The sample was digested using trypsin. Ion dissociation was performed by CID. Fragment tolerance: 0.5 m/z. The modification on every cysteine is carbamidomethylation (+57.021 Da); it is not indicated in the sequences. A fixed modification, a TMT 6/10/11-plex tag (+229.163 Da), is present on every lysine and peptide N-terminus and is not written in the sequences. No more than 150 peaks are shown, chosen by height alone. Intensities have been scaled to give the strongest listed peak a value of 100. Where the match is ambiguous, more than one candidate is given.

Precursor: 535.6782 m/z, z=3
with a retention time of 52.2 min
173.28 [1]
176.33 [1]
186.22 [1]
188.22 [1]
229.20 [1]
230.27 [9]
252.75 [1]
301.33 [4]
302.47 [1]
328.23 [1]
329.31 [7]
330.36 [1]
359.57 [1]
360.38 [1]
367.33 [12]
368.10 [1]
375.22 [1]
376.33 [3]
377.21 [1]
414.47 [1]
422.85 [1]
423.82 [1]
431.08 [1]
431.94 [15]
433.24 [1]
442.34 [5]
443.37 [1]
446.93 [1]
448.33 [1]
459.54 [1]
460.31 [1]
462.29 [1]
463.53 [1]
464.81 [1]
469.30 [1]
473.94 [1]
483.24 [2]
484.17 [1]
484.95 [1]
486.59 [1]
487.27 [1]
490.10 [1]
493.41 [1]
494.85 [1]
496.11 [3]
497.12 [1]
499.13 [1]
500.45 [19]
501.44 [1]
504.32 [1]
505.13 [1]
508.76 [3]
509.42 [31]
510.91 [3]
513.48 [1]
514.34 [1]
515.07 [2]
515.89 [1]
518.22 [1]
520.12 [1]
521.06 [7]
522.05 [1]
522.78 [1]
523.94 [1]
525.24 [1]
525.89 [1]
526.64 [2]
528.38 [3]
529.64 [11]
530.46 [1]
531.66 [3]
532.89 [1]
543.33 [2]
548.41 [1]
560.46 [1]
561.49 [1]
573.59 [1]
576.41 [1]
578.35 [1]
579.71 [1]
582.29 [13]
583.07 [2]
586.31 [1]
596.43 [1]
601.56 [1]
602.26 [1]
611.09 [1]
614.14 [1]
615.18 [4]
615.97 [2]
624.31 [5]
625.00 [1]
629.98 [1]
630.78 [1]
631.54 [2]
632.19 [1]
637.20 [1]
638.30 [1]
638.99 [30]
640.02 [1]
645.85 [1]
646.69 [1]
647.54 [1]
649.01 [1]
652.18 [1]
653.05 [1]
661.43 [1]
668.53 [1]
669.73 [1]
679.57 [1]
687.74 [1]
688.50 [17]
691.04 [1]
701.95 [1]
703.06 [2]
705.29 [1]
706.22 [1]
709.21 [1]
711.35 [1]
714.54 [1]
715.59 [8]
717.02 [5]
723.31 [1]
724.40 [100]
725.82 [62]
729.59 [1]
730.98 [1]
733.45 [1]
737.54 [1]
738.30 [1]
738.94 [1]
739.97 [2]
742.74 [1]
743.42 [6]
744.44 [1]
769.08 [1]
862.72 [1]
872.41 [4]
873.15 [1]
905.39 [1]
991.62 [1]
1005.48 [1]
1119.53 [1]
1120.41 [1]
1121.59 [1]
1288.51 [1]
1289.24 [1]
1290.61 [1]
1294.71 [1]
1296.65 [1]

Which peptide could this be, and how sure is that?
VLTAEEKK (0.99)

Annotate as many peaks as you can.
ion	m/z
y7++	638.99
y3++	431.94
y6++	582.29
y2++	367.33
precursor-H2O+++	529.64
y2-H2O	715.59
b1	329.31
b5	743.42
b2	442.34
a1	301.33
b6	872.41
y1	376.33
y5++	531.66
b5 isotope	744.44
y1 isotope	377.21
b2 isotope	443.37

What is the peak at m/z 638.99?
The peak at m/z 638.99 is the ion y7++, which here means the last 7 residues (LTAEEKK), charge 2+.

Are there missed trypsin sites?
Cleavage was missed after K7, for a total of 1.